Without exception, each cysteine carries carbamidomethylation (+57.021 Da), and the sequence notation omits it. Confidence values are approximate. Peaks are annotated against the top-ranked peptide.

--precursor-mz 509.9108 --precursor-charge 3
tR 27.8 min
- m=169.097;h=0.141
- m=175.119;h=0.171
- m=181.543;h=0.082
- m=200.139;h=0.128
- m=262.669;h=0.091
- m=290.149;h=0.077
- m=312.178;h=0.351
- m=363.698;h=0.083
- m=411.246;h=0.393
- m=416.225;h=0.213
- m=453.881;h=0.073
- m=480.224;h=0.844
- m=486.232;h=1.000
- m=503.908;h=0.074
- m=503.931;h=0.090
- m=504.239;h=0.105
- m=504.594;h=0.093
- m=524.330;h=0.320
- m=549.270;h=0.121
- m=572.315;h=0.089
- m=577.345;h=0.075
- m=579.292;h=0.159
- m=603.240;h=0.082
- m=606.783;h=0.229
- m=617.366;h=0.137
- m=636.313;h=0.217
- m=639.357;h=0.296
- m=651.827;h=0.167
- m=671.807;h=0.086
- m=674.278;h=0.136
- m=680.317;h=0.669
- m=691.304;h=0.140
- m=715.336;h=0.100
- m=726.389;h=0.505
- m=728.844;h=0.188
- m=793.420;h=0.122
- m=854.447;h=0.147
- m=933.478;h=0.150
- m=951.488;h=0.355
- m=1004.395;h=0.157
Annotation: 175.119 -> y1 +R, 312.178 -> y2 +H, 411.246 -> y3 +V, 524.330 -> y4 +L, 262.669 -> y4^2, 639.357 -> y5 +D, 726.389 -> y6 +S, 363.698 -> y6^2, 854.447 -> y7 +Q, 549.270 -> y9^2 +NE, 606.783 -> y10^2 +D, 680.317 -> y11^2 +F, 453.881 -> y11^3, 728.844 -> y12^2 +P, 486.232 -> y12^3, 169.097 -> b2 +AP, 674.278 -> b6, 1004.395 -> b9 +QSD, 671.807 -> y11-NH3^2, 503.908 -> parent-H2O^3, 504.239 -> parent-NH3^3, 603.240 -> PFDNE internal
Peptide: APFDNEQSDLVHR 99%
PTMs: none | Formula: C65H98N20O23 | Observed mass: 1526.711 Da | Cleavage: one end was not made by the enzyme | Order taken from the database: N5-E6

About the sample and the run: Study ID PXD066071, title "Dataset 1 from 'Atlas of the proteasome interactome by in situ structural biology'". Sample origin: Homo sapiens. Recorded for this sample: treatment: in situ SDA crosslinking with UV; fraction: SEC fraction 10. For digestion, trypsin was used. The mass spectrometer used for acquisition was Orbitrap Eclipse.